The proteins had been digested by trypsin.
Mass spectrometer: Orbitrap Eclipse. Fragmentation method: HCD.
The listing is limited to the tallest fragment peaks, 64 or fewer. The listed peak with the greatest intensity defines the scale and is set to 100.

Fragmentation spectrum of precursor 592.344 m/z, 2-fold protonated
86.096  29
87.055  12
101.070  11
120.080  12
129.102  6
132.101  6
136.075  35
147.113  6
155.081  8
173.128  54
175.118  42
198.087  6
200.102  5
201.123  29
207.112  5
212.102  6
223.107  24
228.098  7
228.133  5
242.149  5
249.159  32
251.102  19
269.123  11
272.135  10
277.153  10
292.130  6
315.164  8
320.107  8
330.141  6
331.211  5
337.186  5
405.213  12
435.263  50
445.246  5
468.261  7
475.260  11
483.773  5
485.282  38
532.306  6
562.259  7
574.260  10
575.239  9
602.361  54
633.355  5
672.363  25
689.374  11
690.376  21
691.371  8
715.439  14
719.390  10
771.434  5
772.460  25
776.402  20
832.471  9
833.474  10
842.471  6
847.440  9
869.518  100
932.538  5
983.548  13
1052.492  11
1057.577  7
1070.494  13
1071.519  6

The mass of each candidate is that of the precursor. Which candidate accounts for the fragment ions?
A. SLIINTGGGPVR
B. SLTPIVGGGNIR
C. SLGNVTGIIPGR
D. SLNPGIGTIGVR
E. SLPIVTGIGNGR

(D)
Counting the matched b and y ions gives 4 for A, 3 for B, 3 for C, 10 for D and 3 for E.

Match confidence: very strong
Annotation: 86.096 -> Imm-L/I | 87.055 -> Imm-N | 155.081 -> internal-PG | 173.128 -> a2 | 175.118 -> y1 | 201.123 -> b2 | 212.102 -> internal-NP | 228.133 -> internal-LN | 269.123 -> internal-NPG | 315.164 -> b3 | 331.211 -> y3 | 435.263 -> y9++ | 483.773 -> y10-NH3++ | 602.361 -> y6 | 715.439 -> y7 | 772.460 -> y8 | 869.518 -> y9 | 983.548 -> y10